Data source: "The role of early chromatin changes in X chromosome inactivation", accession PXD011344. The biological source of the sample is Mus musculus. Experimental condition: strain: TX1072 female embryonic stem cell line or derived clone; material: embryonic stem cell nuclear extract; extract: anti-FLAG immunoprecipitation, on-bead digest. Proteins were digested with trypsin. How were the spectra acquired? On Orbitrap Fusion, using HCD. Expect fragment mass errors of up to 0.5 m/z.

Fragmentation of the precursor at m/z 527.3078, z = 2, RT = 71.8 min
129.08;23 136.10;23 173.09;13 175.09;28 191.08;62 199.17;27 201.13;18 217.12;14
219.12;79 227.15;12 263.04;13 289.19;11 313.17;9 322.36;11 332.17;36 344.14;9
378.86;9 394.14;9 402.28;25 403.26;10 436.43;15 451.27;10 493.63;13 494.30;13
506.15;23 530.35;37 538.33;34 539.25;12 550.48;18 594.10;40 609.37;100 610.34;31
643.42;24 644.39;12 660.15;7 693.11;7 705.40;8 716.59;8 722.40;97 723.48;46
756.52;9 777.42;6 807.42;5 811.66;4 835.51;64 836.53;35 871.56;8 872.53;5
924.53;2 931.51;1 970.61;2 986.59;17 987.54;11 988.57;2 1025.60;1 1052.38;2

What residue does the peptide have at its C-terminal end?
It is arginine (R).

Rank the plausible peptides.
1. AFLLASYLR [99%]

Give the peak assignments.
175.09 = y1, 451.27 = y3, 538.33 = y4, 609.37 = y5, 722.40 = y6, 835.51 = y7, 219.12 = b2, 332.17 = b3, 705.40 = y6-NH3, 201.13 = b2-H2O, 191.08 = a2, 136.10 = imm(Y), 539.25 = y4 M+1, 610.34 = y5 M+1, 723.48 = y6 M+1, 836.53 = y7 M+1

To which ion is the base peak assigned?
The signal at m/z 609.37 is annotated y5: the last 5 residues (ASYLR), charge 1+.

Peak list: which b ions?
b2 and b3.

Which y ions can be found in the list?
y1, y3, y4, y5, y6 and y7.